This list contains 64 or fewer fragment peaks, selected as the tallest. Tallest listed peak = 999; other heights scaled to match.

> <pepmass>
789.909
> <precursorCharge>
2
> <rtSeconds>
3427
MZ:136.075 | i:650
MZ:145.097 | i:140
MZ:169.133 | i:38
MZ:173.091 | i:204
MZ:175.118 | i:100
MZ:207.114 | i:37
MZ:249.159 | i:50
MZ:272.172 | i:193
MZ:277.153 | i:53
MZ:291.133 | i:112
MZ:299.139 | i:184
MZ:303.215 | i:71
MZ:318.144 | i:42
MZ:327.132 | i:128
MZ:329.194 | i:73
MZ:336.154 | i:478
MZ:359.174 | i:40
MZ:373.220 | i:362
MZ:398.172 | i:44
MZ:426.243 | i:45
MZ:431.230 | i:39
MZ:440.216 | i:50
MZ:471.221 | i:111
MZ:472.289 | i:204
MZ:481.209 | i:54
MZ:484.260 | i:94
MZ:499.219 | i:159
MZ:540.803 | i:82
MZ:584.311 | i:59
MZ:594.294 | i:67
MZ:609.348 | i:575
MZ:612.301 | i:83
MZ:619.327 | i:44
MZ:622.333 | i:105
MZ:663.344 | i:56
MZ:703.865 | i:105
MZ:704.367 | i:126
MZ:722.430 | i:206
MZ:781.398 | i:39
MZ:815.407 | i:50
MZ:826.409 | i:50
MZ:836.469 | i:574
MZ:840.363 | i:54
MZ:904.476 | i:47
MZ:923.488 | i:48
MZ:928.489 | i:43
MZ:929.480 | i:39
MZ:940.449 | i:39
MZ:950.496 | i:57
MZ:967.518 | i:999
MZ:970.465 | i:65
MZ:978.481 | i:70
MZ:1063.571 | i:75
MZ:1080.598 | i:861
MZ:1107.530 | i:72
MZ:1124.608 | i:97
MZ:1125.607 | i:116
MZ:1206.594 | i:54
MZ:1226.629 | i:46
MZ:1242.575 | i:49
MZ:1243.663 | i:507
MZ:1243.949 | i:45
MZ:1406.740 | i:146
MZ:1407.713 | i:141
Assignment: TAYYLMNIHVTPR
Match probability: 0.99
Chemical formula: C72H111N19O19S | Theoretical neutral mass: 1577.8024 Da | Matched intensity: 86% | Source protein: 6-phosphofructo-2-kinase/fructose-2,6-bisphosphatase 1 (Pfkfb1, P70266) | Protein positions: 240-252 | Protein's organism: Mus musculus | Observed mass: 1577.803 Da | Order taken from the database: T1-A2
Annotation: y1 +R at 175.118 | y2 +P at 272.172 | y3 +T at 373.220 | y4 +V at 472.289 | y5 +H at 609.348 | y6 +I at 722.430 | y7 +N at 836.469 | y8 +M at 967.518 | y8++ at 484.260 | y9 +L at 1080.598 | y9++ at 540.803 | y10 +Y at 1243.663 | y10++ at 622.333 | y11 +Y at 1406.740 | y11++ at 703.865 | b2 +TA at 173.091 | b3 +Y at 336.154 | b4 +Y at 499.219 | b5 +L at 612.301 | b8 +MNI at 970.465 | b9 +H at 1107.530 | b10 +V at 1206.594 | y8-NH3 at 950.496 | y9-NH3 at 1063.571 | y10-NH3 at 1226.629 | b3-H2O at 318.144 | b4-H2O at 481.209 | b5-H2O at 594.294 | b7-NH3 at 840.363 | a2 at 145.097 | a4 at 471.221 | a5 at 584.311 | precursor-NH3++ at 781.398 | int(YL-CO) at 249.159 | int(YL) at 277.153 | int(YY-CO) at 299.139 | int(YY) at 327.132 | int(LMN) at 359.174 | int(AYY) at 398.172 | int(YYL) at 440.216 | immonium Y at 136.075 | y11++ isotope at 704.367
Likely also present: RLETYYNATEPVISFYDKR (3+, m/z 789.07): y2 at 303.215 | b5 at 663.344 | y6 at 815.407 | b6 at 826.409 | y7 at 928.489 | b7 at 940.449 | y9 at 1124.608

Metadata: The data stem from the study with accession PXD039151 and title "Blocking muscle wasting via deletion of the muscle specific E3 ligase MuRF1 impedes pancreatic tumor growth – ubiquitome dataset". Organism(s): Mus musculus. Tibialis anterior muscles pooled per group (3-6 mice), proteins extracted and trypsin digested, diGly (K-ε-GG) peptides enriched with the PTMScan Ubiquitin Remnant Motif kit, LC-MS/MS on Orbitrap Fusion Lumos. Sample details: material: tibialis anterior muscle (pooled); extract: diGly (K-ε-GG) ubiquitin remnant peptide enrichment. The peptides result from digestion with trypsin. Data were collected with HCD fragmentation on Orbitrap Fusion Lumos.